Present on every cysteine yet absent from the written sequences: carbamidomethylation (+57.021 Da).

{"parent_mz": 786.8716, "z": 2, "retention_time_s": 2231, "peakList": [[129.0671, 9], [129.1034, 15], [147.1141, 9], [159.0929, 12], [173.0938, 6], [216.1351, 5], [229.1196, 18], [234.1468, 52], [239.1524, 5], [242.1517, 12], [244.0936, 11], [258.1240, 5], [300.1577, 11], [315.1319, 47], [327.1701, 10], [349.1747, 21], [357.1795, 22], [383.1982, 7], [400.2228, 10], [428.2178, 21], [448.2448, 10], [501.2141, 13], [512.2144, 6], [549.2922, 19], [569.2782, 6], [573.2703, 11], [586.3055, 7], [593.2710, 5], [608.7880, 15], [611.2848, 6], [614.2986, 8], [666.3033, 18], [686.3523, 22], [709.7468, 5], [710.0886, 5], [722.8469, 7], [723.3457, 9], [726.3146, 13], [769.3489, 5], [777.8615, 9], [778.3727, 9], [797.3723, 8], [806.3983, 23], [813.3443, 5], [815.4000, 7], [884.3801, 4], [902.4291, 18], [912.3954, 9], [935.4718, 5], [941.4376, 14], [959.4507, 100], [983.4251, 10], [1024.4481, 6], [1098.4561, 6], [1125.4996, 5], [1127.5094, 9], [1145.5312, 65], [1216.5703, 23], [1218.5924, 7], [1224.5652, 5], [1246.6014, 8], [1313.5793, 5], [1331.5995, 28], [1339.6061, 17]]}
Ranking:
1) GAIDAWGSEHTVDSK (firm)
Molecular formula: C67H101N19O25; Theoretical neutral mass: 1571.7216 Da; Intensity explained: 71%; Cleavages seen: 13 of 14; Taxon: Homo sapiens
Peak annotations:
| m/z | ion |
|---|---|
| 959.4507 | y9 |
| 1145.5312 | y10 |
| 234.1468 | y2 |
| 1331.5995 | y12 |
| 1216.5703 | y11 |
| 357.1795 | b4 |
| 686.3523 | y6 |
| 349.1747 | y3 |
| 428.2178 | b5 |
| 549.2922 | y5 |
| 229.1196 | internal ID |
| 902.4291 | y8 |
| 666.3033 | y12²⁺ |
| 1339.6061 | b13 |
| 129.1034 | y1-H2O |
| 608.7880 | y11²⁺ |
| 941.4376 | y9-H2O |
| 159.0929 | Imm-W |
| 242.1517 | b3 |
| 573.2703 | y10²⁺ |
| 300.1577 | internal AID |
| 400.2228 | a5 |
| 448.2448 | y4 |
| 147.1141 | y1 |
| 129.0671 | b2 |
| 723.3457 | y13²⁺ 13C |
| 614.2986 | b6 |
| 722.8469 | y13²⁺ |
| 586.3055 | a6 |
| 815.4000 | y7 |
| 1024.4481 | b10 |
| 1125.4996 | b11 |
| 216.1351 | y2-H2O |
| 258.1240 | internal AW |
| 1313.5793 | y12-H2O |
| 1224.5652 | b12 |

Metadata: The sample was obtained from Homo sapiens. Fragmentation: HCD.